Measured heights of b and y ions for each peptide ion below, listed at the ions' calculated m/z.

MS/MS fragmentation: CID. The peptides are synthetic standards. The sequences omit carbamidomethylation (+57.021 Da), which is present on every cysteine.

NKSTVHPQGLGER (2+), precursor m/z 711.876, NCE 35
243.145 5 b2
330.177 2 b3
361.183 2 y3
431.225 2 b4
447.233 4 y8++
474.267 3 y4
496.767 1 y9++
530.293 14 b5
531.289 9 y5
531.788 3 b10++
547.291 4 y10++
590.807 31 y11++
624.820 2 b12++
654.855 6 y12++
659.347 5 y6
667.352 55 b6
756.400 100 y7
764.405 1 b7
892.464 5 b8
893.459 68 y8
949.485 1 b9
992.527 14 y9
1062.569 4 b10
1093.575 18 y10
1180.607 22 y11
1248.633 6 b12

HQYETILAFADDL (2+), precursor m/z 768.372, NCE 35
247.129 4 y2
362.156 4 y3
433.193 27 y4
443.227 1 b7++
478.745 8 b8++
552.280 20 b9++
558.231 5 b4
580.261 68 y5
587.798 16 b10++
645.312 3 b11++
651.298 35 y6
659.278 7 b5
702.825 12 b12++
772.362 3 b6
877.467 4 y8
885.446 47 b7
956.484 100 b8
978.514 5 y9
1103.552 75 b9
1174.589 15 b10
1289.616 5 b11

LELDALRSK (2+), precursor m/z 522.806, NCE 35
234.145 6 y2
243.134 57 b2
287.687 8 y5++
345.201 4 y6++
356.218 7 b3
390.246 15 y3
401.743 100 y7++
449.753 3 b8++
466.264 51 y8++
471.245 16 b4
503.330 29 y4
542.282 6 b5
574.367 48 y5
655.366 5 b6
689.394 55 y6
802.478 88 y7
811.467 11 b7
898.499 9 b8
931.521 4 y8

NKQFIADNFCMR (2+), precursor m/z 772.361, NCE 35
243.145 7 b2
306.159 2 y2
371.204 14 b3
457.186 2 y7++
466.190 11 y3
513.728 3 y8++
518.272 12 b4
587.263 1 y9++
613.258 16 y4
631.356 27 b5
651.292 3 y10++
685.305 6 b11++
702.393 13 b6
715.339 17 y11++
727.301 54 y5
817.420 25 b7
842.328 34 y6
913.365 100 y7
931.463 4 b8
1026.450 55 y8
1078.532 4 b9
1173.518 80 y9
1238.562 2 b10
1301.577 52 y10
1369.603 4 b11

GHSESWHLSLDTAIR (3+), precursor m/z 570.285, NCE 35
175.119 4 y1
195.088 11 b2
282.120 3 b3
342.640 6 b6++
359.240 3 y3
388.219 7 y7++
411.162 25 b4
444.761 4 y8++
460.288 18 y4
467.712 15 b8++
511.228 11 b9++
513.291 10 y9++
575.315 7 y5
606.330 15 y10++
625.283 11 b11++
649.846 8 y11++
675.807 3 b12++
684.274 31 b6
688.399 14 y6
711.326 3 b13++
714.367 30 y12++
757.884 100 y13++
767.868 4 b14++
775.431 51 y7
821.333 4 b7
888.515 21 y8
1025.574 1 y9

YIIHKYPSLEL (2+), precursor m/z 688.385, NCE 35
261.145 3 y2
277.155 18 b2
374.229 2 y3
390.239 4 b3
409.732 2 b6++
458.258 3 b7++
461.261 3 y4
493.769 40 y8++
501.774 3 b8++
527.298 23 b4
550.311 100 y9++
558.313 51 y5
606.853 11 y10++
622.837 59 b10++
655.393 25 b5
721.377 24 y6
818.456 42 b6
849.472 56 y7
915.509 5 b7
986.531 60 y8
1002.541 4 b8
1099.615 27 y9
1115.625 21 b9
1244.667 1 b10

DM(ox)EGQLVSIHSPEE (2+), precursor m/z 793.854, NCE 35
263.070 10 b2
277.103 2 y2
374.156 28 y3
392.112 13 b3
399.685 2 y7++
449.134 9 b4
461.188 30 y4
505.761 2 y9++
563.763 1 b10++
569.791 1 y10++
577.192 32 b5
598.247 100 y5
607.280 7 b11++
655.806 10 b12++
662.823 15 y12++
690.276 66 b6
711.331 62 y6
720.327 92 b13++
736.340 10 y13++
798.363 24 y7
876.377 17 b8
897.431 92 y8
989.461 24 b9
1010.515 58 y9
1126.520 19 b10
1138.574 8 y10
1195.595 28 y11
1213.552 26 b11
1324.638 21 y12
1439.647 1 b13

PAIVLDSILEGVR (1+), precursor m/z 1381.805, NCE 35
494.334 1 b5
573.336 1 y5
609.361 5 b6
686.420 2 y6
696.393 2 b7
773.452 100 y7
809.477 3 b8
888.479 4 y8
922.561 4 b9
1001.563 2 y9
1051.603 4 b10
1100.631 3 y10
1108.625 4 b11
1207.693 1 b12
1213.715 2 y11
1284.752 2 y12

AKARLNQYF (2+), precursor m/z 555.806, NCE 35
166.086 1 y1
200.139 2 b2
327.706 1 b6++
329.150 15 y2
391.735 9 b7++
420.722 2 y6++
427.278 5 b4
456.240 11 y7++
457.208 2 y3
473.267 100 b8++
520.288 5 y8++
540.362 5 b5
654.405 9 b6
782.463 26 b7
840.436 3 y6
911.473 17 y7
945.526 5 b8

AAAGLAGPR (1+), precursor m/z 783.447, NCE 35
271.140 39 b4
272.172 27 y2
329.193 61 y3
384.224 100 b5
400.230 55 y4
455.261 82 b6
512.283 59 b7
513.314 36 y5
570.336 57 y6
609.336 30 b8
641.373 45 y7
712.410 20 y8

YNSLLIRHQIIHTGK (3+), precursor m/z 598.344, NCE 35
204.134 1 y2
278.114 15 b2
305.182 4 y3
365.146 4 b3
398.737 1 y7++
442.241 4 y4
467.267 3 y8++
478.230 2 b4
499.283 4 b8++
545.317 14 y9++
555.325 10 y5
563.312 16 b9++
591.314 5 b5
601.859 2 y10++
619.854 7 b10++
658.401 24 y11++
668.409 7 y6
676.396 5 b11++
704.398 2 b6
714.944 30 y12++
744.925 12 b12++
758.460 100 y13++
795.449 5 b13++
796.468 4 y7
815.481 17 y14++
823.960 13 b14++
860.499 2 b7
933.526 2 y8
997.558 4 b8

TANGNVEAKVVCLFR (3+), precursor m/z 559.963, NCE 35
173.092 3 b2
492.759 1 b10++
496.789 5 y8++
542.293 3 b11++
595.302 4 y4
610.845 4 y10++
667.866 7 y11++
694.370 3 y5
696.377 7 y12++
753.398 100 y13++
788.917 4 y14++

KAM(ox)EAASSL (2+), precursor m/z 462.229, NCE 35
132.102 2 y1
219.134 48 y2
306.166 65 y3
347.175 12 b3
377.203 18 y4
396.681 18 b8++
448.240 8 y5
476.217 5 b4
547.254 22 b5
577.283 5 y6
618.292 100 b6
705.324 67 b7
792.356 58 b8